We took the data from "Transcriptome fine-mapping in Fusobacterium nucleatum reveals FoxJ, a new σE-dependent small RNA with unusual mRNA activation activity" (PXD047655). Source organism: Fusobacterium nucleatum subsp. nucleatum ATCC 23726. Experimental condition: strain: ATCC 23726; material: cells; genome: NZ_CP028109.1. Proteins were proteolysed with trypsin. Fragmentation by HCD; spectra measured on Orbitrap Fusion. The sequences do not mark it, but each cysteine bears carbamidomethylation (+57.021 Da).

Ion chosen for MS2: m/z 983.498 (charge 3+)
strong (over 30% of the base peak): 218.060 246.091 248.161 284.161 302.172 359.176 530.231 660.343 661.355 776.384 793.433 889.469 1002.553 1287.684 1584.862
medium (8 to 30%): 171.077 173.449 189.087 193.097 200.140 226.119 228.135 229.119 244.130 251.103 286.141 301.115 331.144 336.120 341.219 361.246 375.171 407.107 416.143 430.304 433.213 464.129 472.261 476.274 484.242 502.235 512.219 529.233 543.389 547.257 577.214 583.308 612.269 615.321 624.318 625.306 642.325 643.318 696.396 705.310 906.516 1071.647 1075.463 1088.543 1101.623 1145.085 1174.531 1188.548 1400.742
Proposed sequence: STIMNIIGCMDKPSIGEVILDGQDITK - firm
Monoisotopic mass: 2947.4705 Da
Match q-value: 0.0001
Taxon: Fusobacterium nucleatum
Matched peaks: [(661.355, "y6"), (284.161, "b3-H2O"), (889.469, "y8"), (1584.862, "y15"), (776.384, "y7"), (1002.553, "y9"), (359.176, "internal IMN"), (1287.684, "y12"), (248.161, "y2"), (660.343, "b6"), (246.091, "internal MN"), (302.172, "b3"), (218.060, "internal GC"), (530.231, "b5-NH3"), (464.129, "internal GCMD"), (476.274, "y4"), (228.135, "internal NI"), (643.318, "b6-NH3"), (361.246, "y3"), (1101.623, "y10"), (1145.085, "y21++"), (416.143, "internal DGQD"), (547.257, "b5"), (1088.543, "y20++"), (189.087, "b2"), (200.140, "internal NI-CO"), (331.144, "internal IGC"), (301.115, "internal DGQ"), (642.325, "b6-H2O"), (472.261, "internal IMNI"), (244.130, "internal DK"), (407.107, "internal CMD"), (583.308, "internal PSIGEV"), (433.213, "b4"), (341.219, "internal NII"), (484.242, "internal PSIGE"), (171.077, "b2-H2O"), (375.171, "internal MDK"), (229.119, "internal EV")]
Apparently also in the isolation window: DGISYEDLTQEGIIGLIK [z=2] - b3 286.141, y4 430.304, y5 543.389, y10 1071.647